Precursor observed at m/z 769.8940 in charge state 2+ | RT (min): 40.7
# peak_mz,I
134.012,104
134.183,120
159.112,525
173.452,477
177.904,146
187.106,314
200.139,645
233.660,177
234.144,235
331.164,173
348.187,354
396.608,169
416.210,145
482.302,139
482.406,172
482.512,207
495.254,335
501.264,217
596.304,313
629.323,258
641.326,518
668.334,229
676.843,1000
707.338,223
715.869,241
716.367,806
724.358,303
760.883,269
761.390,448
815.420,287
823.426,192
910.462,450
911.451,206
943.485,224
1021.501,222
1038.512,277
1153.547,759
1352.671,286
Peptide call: SVAKDQSVQTFNSK
Certainty: 99%
Modified residues: none | Calculated mass: 1537.7736 Da | Cleavages seen: 11 of 13 | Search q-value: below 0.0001 | Measured neutral mass: 1537.773 Da
Annotated peaks:
  159.11 a2
  187.11 b2
  200.14 internal-AK
  234.14 y2
  331.16 y3-NH3
  348.19 y3
  416.21 internal-SVQT
  495.25 y4
  501.26 b5
  596.30 y5
  629.32 b6
  641.33 y11++
  668.33 y12-NH3++
  676.84 y12++
  707.34 y6-NH3
  716.37 b7
  724.36 y6
  760.88 parent-H2O++
  761.39 parent-NH3++
  815.42 b8
  823.43 y7
  910.46 y8
  943.49 b9
  1021.50 y9-NH3
  1038.51 y9
  1153.55 y10
  1352.67 y12

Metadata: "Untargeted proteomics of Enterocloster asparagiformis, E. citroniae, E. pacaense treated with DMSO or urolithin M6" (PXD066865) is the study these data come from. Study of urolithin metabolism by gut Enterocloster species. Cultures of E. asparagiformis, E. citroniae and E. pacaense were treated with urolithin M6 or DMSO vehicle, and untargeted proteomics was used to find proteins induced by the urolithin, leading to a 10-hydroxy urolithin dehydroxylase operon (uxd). Experimental condition: material: cell lysate; treatment: vehicle (DMSO); time: 4 h. Digestion of the proteins employed trypsin. Spectra were acquired on Orbitrap Fusion.